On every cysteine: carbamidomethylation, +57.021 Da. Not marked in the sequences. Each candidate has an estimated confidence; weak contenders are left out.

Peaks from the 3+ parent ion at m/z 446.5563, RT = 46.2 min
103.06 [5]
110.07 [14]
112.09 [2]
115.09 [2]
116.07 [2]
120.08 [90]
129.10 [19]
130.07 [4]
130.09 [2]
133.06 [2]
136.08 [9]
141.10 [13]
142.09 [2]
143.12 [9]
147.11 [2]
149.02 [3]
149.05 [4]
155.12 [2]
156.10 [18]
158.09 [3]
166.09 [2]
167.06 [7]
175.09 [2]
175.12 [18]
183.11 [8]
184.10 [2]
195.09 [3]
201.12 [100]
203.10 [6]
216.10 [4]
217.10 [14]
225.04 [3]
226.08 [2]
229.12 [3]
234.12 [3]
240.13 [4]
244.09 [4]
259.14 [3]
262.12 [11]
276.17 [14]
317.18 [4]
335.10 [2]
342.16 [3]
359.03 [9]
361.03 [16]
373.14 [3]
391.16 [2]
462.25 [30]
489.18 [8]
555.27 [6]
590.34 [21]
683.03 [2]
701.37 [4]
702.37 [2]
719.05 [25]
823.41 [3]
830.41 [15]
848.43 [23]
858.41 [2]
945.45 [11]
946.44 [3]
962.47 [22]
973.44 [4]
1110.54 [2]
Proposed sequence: DIFNEEKWTR
Estimated probability: 99%
Other contenders: -
Formula: C60H88N16O19
Calculated mass: 1336.6412 Da
Mass error: +4.4 ppm
Share of listed intensity explained: 62%
Bonds covered: 7 of 9
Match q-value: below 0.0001
Protein: Transcription elongation factor GreA (greA, A0AA87NKW6)
Precursor neutral mass: 1336.647 Da
Ions assigned: 112.09 [imm. R-NH3], 120.08 [imm. F], 158.09 [y1-NH3], 175.12 [y1], 201.12 [a2], 216.10 [internal-NE-CO], 226.08 [internal-NE-H2O], 229.12 [b2], 234.12 [internal-FN-CO], 244.09 [internal-NE], 259.14 [y2-NH3], 262.12 [internal-FN], 276.17 [y2], 373.14 [internal-NEE], 391.16 [internal-FNE], 462.25 [y3], 555.27 [y8++], 590.34 [y4], 701.37 [y5-H2O], 702.37 [y5-NH3], 830.41 [y6-H2O], 848.43 [y6], 858.41 [b7-H2O], 945.45 [y7-NH3], 962.47 [y7]

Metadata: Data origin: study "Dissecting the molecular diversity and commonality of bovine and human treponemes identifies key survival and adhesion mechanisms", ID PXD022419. Conditions of this sample: material: cell pellet. Protease for the digest: trypsin. The data come from Q Exactive.